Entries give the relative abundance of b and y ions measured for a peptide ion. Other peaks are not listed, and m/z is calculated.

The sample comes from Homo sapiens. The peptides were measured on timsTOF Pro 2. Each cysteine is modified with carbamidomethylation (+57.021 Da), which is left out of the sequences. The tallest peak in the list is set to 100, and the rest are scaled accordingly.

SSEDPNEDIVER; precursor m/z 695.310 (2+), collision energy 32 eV
304.1139 61 b3
304.1616 72 y2
403.2299 78 y3
419.1409 62 b4
516.3140 44 y4
631.3409 100 y5
760.3835 78 y6
874.4265 39 y7
971.4792 68 y8
987.3901 39 b9
1086.5062 57 y9

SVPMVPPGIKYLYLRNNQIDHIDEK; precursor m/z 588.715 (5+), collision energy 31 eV
276.1554 66 y2
378.6798 59 y6^2
391.1823 100 y3
504.2664 76 y4
641.3253 26 y5
756.3522 53 y6
829.4183 97 y13^2
885.9603 27 y14^2
967.4919 52 y15^2
1213.6450 49 y20^2

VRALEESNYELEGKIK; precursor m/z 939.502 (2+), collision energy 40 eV
445.3133 58 y4
569.3406 51 b5
574.3559 51 y5
687.4399 76 y6
698.3832 66 b6
785.4152 100 b7
899.4581 90 b8
1180.6208 30 y10
1191.5641 75 b10
1304.6481 61 b11

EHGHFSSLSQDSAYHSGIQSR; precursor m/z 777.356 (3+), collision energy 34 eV
461.1891 100 b4
560.3151 49 y5
608.2576 50 b5
613.2653 62 b11^2
647.3471 53 y6
656.7812 78 b12^2
784.4060 45 y7
935.4399 38 y17^2
947.4694 47 y8
1032.4801 71 y19^2
1220.5654 46 y11
1225.5232 31 b11

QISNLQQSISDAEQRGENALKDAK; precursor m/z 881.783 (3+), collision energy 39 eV
242.1499 74 b2
329.1819 23 b3
333.1768 43 y3
443.2249 19 b4
556.3090 100 b5
615.3335 56 y11^2
679.8548 45 y12^2
684.3675 58 b6
715.3734 53 y13^2
759.4359 28 y7
772.8868 51 y14^2
812.4261 45 b7
816.4028 83 y15^2
849.9239 37 b15^2
872.9448 45 y16^2
878.4346 45 b16^2
899.4581 6 b8
916.4609 87 y17^2
945.5000 19 y9
980.4902 44 y18^2
1012.5422 26 b9
1035.4960 43 b19^2
1044.5194 90 y19^2
1092.0380 6 b20^2
1101.0615 35 y20^2
1156.0854 30 b21^2
1158.0829 6 y21^2
1201.5990 86 y22^2
1213.5990 16 b22^2
1214.6012 67 b11
1249.1176 16 b23^2
1258.1410 49 y23^2
1542.7395 15 b14